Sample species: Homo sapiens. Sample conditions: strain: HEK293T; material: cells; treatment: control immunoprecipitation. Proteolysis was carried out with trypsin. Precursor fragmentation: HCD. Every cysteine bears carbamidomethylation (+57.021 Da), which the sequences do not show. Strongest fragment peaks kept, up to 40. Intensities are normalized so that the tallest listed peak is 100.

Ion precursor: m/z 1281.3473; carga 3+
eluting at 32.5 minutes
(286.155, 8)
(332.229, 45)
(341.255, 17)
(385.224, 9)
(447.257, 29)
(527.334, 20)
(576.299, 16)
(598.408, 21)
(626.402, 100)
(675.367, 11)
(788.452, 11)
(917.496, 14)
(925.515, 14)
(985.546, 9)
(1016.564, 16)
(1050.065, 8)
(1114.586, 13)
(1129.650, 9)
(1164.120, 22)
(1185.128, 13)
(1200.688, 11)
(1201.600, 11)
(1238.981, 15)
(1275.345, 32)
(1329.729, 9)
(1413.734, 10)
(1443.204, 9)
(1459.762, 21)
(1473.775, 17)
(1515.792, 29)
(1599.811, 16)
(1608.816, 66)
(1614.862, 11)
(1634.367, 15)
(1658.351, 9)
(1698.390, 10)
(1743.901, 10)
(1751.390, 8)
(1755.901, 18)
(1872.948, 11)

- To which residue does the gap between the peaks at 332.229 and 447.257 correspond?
  Peak-to-peak difference 115.028; matches asparagine (N) with deamidation, residue mass 115.027.

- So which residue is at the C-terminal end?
  That is lysine (K).

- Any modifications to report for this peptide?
  Affirmative: deamidation on N32.

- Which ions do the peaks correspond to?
  y3 = 332.229; y4 = 447.257; y5 = 576.299; y6 = 675.367; y7 = 788.452; y8 = 917.496; y9 = 1016.564; y10 = 1129.650; y11 = 1200.688; y12 = 1329.729; y14 = 1515.792; y15 = 1614.862; y16 = 1743.901; y17 = 1872.948; y22++ = 1185.128; y30++ = 1608.816; y31++ = 1658.351; y32++ = 1751.390; b3 = 341.255; b4 = 527.334; b5 = 626.402; b8 = 925.515; b13 = 1473.775; b18++ = 985.546; b19++ = 1050.065; b20++ = 1114.586; b21++ = 1164.120; b26++ = 1413.734; b31++ = 1698.390; b32++ = 1755.901; y30-H2O++ = 1599.811; a5 = 598.408; precursor-H2O+++ = 1275.345; internal-VW = 286.155; internal-VWV = 385.224

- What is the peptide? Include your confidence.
  KLVWVPSDKSGFEPASLKEEVGEEAIVELVEN[Deamidated]GKK (almost certain)